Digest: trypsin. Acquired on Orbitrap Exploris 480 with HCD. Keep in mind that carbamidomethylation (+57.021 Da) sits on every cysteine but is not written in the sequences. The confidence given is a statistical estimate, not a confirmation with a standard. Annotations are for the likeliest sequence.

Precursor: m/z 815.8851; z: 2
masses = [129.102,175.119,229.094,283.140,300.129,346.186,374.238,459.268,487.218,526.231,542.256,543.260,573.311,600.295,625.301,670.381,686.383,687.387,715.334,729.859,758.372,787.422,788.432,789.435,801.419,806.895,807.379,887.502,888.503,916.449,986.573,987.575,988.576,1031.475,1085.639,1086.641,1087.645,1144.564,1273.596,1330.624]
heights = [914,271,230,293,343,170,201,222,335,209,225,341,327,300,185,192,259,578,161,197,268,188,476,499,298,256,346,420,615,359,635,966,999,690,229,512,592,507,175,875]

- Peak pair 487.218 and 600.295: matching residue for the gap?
  A gap of 113.077 fits leucine or isoleucine (L/I), residue mass 113.084.

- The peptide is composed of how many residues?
  15 residues long.

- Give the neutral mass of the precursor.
  1629.756 Da, found by subtracting 1.00728 from the m/z and multiplying the difference by 2.

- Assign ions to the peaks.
  175.119 -> y1; 346.186 -> y3; 459.268 -> y4; 573.311 -> y5; 801.419 -> y7; 916.449 -> y8; 1031.475 -> y9; 1144.564 -> y10; 1273.596 -> y11; 1330.624 -> y12; 729.859 -> y13++; 758.372 -> y14++; 487.218 -> b5; 600.295 -> b6; 715.334 -> b7; 283.140 -> b3-H2O; 806.895 -> precursor-H2O++; 807.379 -> precursor-NH3++

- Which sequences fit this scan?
    DGKGEIDDIDNLGNR: secure, 99%

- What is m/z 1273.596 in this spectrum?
  That peak, m/z 1273.596, is y11: the last 11 residues (EIDDIDNLGNR), charge 1+.